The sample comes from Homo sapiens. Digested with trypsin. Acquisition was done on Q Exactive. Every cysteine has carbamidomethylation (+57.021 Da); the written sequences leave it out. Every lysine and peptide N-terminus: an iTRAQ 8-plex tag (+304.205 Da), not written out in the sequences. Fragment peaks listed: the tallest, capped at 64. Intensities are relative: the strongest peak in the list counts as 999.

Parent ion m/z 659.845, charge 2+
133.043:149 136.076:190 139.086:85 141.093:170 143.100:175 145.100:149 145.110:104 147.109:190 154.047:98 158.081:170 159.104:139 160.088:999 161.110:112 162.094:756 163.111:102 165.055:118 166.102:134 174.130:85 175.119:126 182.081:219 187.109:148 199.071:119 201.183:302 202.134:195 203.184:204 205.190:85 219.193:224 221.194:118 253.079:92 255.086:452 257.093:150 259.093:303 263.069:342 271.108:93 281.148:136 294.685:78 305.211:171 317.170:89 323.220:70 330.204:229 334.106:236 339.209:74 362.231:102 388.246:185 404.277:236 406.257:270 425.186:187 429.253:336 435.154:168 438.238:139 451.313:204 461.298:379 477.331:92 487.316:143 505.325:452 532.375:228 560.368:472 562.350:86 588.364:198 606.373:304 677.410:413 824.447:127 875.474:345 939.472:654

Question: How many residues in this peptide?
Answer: Number of residues: 9.

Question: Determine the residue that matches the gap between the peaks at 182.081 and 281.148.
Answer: A gap of 99.067 fits valine (V), residue mass 99.068.

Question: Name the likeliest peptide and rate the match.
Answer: TVTAM(+15.99)DVVY (confidence 0.99)

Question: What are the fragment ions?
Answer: 136.08 is immonium Y; 182.08 is y1; 281.15 is y2; 305.21 is tag ion; 334.11 is internal AM(+15.99)D; 406.26 is b1; 435.15 is internal TAM(+15.99)D; 477.33 is a2; 487.32 is b2-H2O; 505.33 is b2; 588.36 is b3-H2O; 606.37 is b3; 677.41 is b4; 824.45 is b5; 875.47 is b6-CH4SO; 939.47 is b6

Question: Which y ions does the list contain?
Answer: y1 and y2.

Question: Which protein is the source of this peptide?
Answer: Histone H4 (H4C1, P62805), residues 81 to 89.